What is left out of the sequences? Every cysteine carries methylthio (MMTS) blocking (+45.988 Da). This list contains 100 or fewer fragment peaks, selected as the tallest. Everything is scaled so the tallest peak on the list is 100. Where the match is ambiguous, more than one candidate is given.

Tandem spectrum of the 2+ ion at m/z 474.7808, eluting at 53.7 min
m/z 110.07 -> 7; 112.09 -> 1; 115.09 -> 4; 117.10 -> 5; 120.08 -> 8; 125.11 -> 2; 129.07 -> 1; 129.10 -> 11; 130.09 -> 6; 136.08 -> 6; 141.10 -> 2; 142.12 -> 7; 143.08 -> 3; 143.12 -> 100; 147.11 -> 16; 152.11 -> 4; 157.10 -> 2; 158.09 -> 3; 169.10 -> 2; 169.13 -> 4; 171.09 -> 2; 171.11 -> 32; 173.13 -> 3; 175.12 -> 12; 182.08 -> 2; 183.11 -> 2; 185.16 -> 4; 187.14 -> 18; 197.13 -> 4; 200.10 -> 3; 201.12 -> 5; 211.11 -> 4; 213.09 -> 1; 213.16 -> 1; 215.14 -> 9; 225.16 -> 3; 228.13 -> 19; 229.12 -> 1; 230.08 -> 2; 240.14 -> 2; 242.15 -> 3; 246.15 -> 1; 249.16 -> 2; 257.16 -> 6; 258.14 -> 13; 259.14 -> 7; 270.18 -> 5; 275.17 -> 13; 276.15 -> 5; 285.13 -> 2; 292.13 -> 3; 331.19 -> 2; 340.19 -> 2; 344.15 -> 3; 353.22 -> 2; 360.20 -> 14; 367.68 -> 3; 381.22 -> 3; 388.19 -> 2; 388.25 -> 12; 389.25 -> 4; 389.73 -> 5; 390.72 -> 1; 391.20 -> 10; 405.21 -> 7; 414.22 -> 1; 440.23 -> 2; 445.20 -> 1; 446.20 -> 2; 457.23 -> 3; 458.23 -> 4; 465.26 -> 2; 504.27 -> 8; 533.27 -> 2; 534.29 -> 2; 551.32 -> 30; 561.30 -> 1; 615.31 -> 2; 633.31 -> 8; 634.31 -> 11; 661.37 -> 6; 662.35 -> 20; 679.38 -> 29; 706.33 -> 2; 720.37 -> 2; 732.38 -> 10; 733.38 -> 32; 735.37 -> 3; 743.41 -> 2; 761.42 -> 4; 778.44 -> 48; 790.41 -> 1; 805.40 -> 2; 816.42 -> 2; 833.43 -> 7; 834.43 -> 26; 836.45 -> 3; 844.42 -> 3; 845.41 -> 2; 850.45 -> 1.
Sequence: GIVQYLQK
Match confidence: 99%
Modified residues: none; Calculated monoisotopic mass: 947.5440 Da; Share of listed intensity explained: 56%; Bond coverage: 6 of 7; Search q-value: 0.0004
Interpreted peaks:
y_1	147.11
y_2	275.17
y_3	388.25
y_4	551.32
y_5	679.38
y_5^2	340.19
y_6	778.44
y_6^2	389.73
b_2	171.11
b_3	270.18
b_5	561.30
y_1-18	129.10
y_1-17	130.09
y_2-18	257.16
y_2-17	258.14
y_4-17	534.29
y_5-17	662.35
y_6-17	761.42
b_4-17	381.22
a_2	143.12
internal-IV-28	185.16
internal-IV	213.16
internal-VQ	228.13
internal-LQ	242.15
internal-QY	292.13
internal-VQY	391.20
internal-QYL	405.21
internal-QYLQ	533.27
imm(Y)	136.08

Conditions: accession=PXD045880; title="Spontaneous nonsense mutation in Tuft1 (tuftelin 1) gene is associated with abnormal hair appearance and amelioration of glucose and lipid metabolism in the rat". Sample organism: Rattus norvegicus. The digestion used trypsin. Mass spectrometer: Orbitrap Exploris 480. Fragmentation method: HCD.